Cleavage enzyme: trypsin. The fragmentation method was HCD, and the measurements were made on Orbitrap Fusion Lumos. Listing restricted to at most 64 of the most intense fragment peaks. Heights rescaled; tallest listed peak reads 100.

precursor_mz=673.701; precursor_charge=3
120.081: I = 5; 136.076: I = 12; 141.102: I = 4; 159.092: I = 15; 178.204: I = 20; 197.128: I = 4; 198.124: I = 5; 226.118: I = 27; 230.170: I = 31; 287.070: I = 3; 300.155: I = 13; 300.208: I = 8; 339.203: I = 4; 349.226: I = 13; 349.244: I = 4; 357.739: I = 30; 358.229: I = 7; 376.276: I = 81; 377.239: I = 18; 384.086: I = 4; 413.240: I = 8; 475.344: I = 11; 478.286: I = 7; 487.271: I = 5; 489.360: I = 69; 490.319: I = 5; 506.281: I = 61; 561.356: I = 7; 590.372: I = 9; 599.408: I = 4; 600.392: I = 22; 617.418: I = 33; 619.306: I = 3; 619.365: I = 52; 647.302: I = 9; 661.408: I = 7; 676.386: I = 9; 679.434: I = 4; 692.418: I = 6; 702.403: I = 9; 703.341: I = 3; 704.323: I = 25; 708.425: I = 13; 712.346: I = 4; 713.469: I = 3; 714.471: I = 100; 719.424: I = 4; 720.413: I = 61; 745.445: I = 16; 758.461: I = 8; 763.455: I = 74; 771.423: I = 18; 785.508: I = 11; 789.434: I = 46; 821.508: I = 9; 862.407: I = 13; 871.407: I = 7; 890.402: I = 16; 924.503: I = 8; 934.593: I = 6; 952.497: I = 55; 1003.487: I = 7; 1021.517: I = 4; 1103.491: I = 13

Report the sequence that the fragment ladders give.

A precursor at m/z 673.701 with charge 3+ means a neutral mass of 2018.081 Da.

y-ion ladder, read starting at the C-terminus, from H2O plus a proton (19.018):
y1 376.276: +357.258 = K(+229.16)
y2 489.360: +113.084 = L/I
y3 617.418: +128.058 = Q
y4 714.471: +97.053 = P
y5 785.508: +71.037 = A
From the end of the y ladder to the whole peptide (MH+): 1233.58 = a stretch that the mass alone does not identify

The b ions, taken from the N-terminus, build up from a proton (1.007):
b1 377.239: +376.232 = F with the terminal +229.16
b2 506.281: +129.042 = E
b3 619.365: +113.084 = L/I
b4 720.413: +101.048 = T
b5 871.407: +150.994 = C(+47.98)

Joining the ladders at b 871.407 and y 785.508: 363.18 = a stretch that the mass alone does not identify

That gives [TMT6plex]-FELTC[Trioxidation](363.18 Da)APQLK[TMT6plex]; these steps do not settle the rest. Read L as L or I.

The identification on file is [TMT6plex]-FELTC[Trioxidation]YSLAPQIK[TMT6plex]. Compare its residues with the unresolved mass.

Gap 363.18 -> YSL (363.179)
Peptide mass: 2018.080 Da (calculated).

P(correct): 0.90
Ions assigned: y1 at 376.276, y2 at 489.360, y3 at 617.418, y4 at 714.471, y4^2 at 357.739, y5 at 785.508, b1 at 377.239, b2 at 506.281, b3 at 619.365, b4 at 720.413, b5 at 871.407, y3-18 at 599.408, y3-17 at 600.392, y4-17^2 at 349.226, b4-18 at 702.403, b7-18 at 1103.491, a1 at 349.244, a2 at 478.286, a4 at 692.418, PQ-28 internal at 198.124, PQ internal at 226.118, PQI internal at 339.203, Imm-F at 120.081, Imm-Y at 136.076, intact tag at 230.170